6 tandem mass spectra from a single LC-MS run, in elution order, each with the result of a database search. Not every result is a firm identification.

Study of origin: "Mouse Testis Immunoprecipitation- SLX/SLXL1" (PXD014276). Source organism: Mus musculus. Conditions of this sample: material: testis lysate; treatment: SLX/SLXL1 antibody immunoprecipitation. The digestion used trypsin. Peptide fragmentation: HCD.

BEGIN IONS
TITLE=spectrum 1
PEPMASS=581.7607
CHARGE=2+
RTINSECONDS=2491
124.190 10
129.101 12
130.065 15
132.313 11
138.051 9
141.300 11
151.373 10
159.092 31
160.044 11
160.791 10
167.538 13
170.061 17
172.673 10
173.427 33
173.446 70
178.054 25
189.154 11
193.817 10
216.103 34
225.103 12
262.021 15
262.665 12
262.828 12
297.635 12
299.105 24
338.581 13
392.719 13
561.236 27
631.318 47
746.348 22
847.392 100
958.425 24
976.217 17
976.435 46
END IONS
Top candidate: WETDGEQAAR
Conf.: very likely
Not ruled out: n/a
Mods: none; Share of listed intensity explained: 36%; Source protein: RIMS-binding protein 3 (Rimbp3, Q3V0F0); Organism: Mus musculus; Residues whose order the peaks leave open: G5-R10
Annotation: 631.318 y6; 746.348 y7 +D; 847.392 y8 +T; 976.435 y9 +E; 958.425 y9-H2O; 159.092 W immonium

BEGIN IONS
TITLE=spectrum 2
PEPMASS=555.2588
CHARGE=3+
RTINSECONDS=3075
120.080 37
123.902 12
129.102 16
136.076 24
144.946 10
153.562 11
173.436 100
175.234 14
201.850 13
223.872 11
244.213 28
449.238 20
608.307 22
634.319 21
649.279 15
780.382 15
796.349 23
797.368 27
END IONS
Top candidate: KGMATC[Carbamidomethyl]FAYGQTGSGK
Conf.: very likely
Not ruled out: n/a
Mods: carbamidomethylation on C6; Share of listed intensity explained: 44%; Source protein: Kinesin-like protein KIF2B (Kif2b, Q8C0N1); Organism: Mus musculus; Residues whose order the peaks leave open: K1-C6, G10-Q11, T12-K16
Annotation: 449.238 y5; 634.319 y7 +GQ; 797.368 y8 +Y; 649.279 b6; 796.349 b7 +F; 129.102 y1-H2O; 120.080 F immonium; 136.076 Y immonium

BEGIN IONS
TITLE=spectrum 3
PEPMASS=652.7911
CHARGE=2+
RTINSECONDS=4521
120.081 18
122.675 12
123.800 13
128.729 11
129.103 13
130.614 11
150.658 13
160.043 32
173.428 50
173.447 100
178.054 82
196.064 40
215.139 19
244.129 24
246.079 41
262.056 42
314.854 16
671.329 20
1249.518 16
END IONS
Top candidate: KDQEEDEQQR
Conf.: toss-up
Not ruled out: n/a
Annotation: 244.129 b2 +KD

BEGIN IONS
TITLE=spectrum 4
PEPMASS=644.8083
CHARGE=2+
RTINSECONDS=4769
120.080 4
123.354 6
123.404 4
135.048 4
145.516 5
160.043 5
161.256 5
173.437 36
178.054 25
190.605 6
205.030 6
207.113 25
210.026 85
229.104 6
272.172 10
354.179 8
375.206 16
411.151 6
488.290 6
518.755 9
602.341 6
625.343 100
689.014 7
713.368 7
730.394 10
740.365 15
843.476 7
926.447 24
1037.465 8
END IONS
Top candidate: SFQWDPQQPR
Conf.: very likely
Not ruled out: n/a
Mods: none; Share of listed intensity explained: 44%; Source protein: WD repeat-containing protein WRAP73 (Wrap73, Q9JM98); Organism: Mus musculus; Residues whose order the peaks leave open: S1-Q3, P6-Q8, P9-R10
Annotation: 272.172 y2 +PR; 625.343 y5 +PQQ; 740.365 y6 +D; 926.447 y7 +W; 1037.465 y8-NH3; 518.755 y8-H2O²⁺; 207.113 a2; 354.179 internal PQQ; 120.080 F immonium
Probable second peptide in the scan: EDTTLQNLPMK, charge 2, m/z 645.32; its peaks: 375.206 y3; 488.290 y4; 730.394 y6; 843.476 y7

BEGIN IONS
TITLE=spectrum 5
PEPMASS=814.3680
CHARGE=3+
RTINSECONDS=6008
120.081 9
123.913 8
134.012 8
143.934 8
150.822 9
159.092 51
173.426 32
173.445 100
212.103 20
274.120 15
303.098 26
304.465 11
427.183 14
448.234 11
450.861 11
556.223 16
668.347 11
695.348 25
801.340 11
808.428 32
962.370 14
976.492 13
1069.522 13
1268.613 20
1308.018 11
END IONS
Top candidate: HTLNTAGISSSQAPNPVDDESWD
Conf.: very likely
Not ruled out: n/a
Mods: none; Share of listed intensity explained: 39%; Source protein: ATP-dependent RNA helicase DDX4 (Ddx4, Q61496); Organism: Mus musculus; Residues whose order the peaks leave open: H1-G7, Q12-A13, P14-N15, P16-D23
Annotation: 962.370 y8; 695.348 b7; 808.428 b8 +I; 448.234 b9²⁺ +S; 1069.522 b11 +SS; 1268.613 b13 +QA; 427.183 internal PVDD; 556.223 internal PVDDE; 159.092 W immonium

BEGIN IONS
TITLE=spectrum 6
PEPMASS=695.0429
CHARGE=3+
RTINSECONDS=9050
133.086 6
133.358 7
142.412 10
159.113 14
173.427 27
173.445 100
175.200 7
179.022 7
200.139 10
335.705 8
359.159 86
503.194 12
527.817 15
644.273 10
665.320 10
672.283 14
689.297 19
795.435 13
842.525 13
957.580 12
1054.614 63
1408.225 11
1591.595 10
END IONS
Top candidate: SVC[Carbamidomethyl]DNLLNIPDDILQLLK
Conf.: toss-up
Not ruled out: n/a
Annotation: 842.525 y7; 957.580 y8 +D; 1054.614 y9 +P; 527.817 y9²⁺; 689.297 b6; 672.283 b6-NH3; 159.113 a2; 503.194 internal C[Carbamidomethyl]DNL